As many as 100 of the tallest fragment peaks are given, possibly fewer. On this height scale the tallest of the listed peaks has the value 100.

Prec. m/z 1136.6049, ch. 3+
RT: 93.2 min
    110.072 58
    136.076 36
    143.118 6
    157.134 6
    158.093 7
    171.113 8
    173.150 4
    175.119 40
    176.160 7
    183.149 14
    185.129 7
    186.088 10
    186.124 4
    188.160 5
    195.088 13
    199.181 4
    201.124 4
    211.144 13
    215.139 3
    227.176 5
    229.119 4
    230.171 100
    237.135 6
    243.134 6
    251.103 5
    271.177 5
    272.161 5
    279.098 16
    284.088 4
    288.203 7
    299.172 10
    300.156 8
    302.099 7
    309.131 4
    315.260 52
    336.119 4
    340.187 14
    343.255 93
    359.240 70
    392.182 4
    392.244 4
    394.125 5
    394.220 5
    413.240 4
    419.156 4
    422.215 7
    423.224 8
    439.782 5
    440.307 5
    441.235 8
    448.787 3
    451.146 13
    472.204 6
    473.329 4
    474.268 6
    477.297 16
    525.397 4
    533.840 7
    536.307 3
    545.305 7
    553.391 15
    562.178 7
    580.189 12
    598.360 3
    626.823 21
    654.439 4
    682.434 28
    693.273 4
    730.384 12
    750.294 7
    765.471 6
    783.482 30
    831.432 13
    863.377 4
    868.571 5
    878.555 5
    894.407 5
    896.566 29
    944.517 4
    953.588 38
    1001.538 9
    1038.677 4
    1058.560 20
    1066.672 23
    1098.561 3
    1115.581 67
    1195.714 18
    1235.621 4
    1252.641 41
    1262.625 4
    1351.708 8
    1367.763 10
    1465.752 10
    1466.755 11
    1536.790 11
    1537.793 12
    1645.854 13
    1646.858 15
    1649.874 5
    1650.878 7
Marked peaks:
  175.12 y1
  288.20 y2
  359.24 y3
  474.27 y4
  545.31 y5
  730.38 y7
  831.43 y8
  944.52 y9
  1001.54 y10
  1058.56 y11
  1115.58 y12
  1252.64 y13
  626.82 y13^2
  1351.71 y14
  1465.75 y15
  1536.79 y16
  1649.87 y17
  343.26 b1
  440.31 b2
  553.39 b3
  682.43 b4
  783.48 b5
  896.57 b6
  953.59 b7
  1066.67 b8
  1195.71 b9
  1367.76 b11
  1645.85 b13
  158.09 y1-NH3
  271.18 y2-NH3
  1098.56 y12-NH3
  1235.62 y13-NH3
  765.47 b5-H2O
  878.56 b6-H2O
  315.26 a1
  525.40 a3
  654.44 a4
  868.57 a6
  1038.68 a8
  143.12 int(LG-CO)
  157.13 int(LA-CO)
  171.11 int(LG)
  183.15 int(PL-CO)
  185.13 int(LA)
  186.09 int(AN)
  195.09 int(HG)
  199.18 int(IL-CO)
  201.12 int(DI-CO)
  211.14 int(PL)
  215.14 int(TL)
  227.18 int(IL)
  229.12 int(DI)
  237.14 int(VH)
  243.13 int(LE)
  251.10 int(DY-CO)
  272.16 int(TLG)
  279.10 int(DY)
  284.09 int(EGD-H2O)
  299.17 int(LAN)
  300.16 int(GLE)
  302.10 int(EGD)
  309.13 int(HGGG)
  336.12 int(GDY)
  340.19 int(PLE)
  392.18 int(YDI)
  394.13 int(DYD)
  413.24 int(LGLE)
  422.22 int(ANVH)
  441.24 int(PLET)
  451.15 int(GDYD)
  110.07 imm. H
  136.08 imm. Y
  230.17 cleaved tag
  1466.76 y15+i
  1537.79 y16+i
  1646.86 b13+i
  1650.88 y17+i
Possible peptides:
  [+229.1629]-LPLETLGLEGDYDILANVHGGGLTGQADAIR (prob. 99%)
Mods: a TMT 6/10/11-plex tag on the N-terminus; Calculated mass: 3406.7935 Da; Share of listed intensity explained: 90%; Cleavages seen: 27 of 30; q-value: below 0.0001; Protein's organism: Synechococcus elongatus; Residues whose order the peaks leave open: G10-D11, Y12-D13, G25-Q26

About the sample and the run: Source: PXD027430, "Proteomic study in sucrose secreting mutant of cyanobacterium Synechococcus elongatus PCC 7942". The sample originates from Synechococcus elongatus PCC 7942 = FACHB-805. Sample details: strain: PCC 7942. Proteolysis was carried out with trypsin. MS/MS acquired on Q Exactive HF.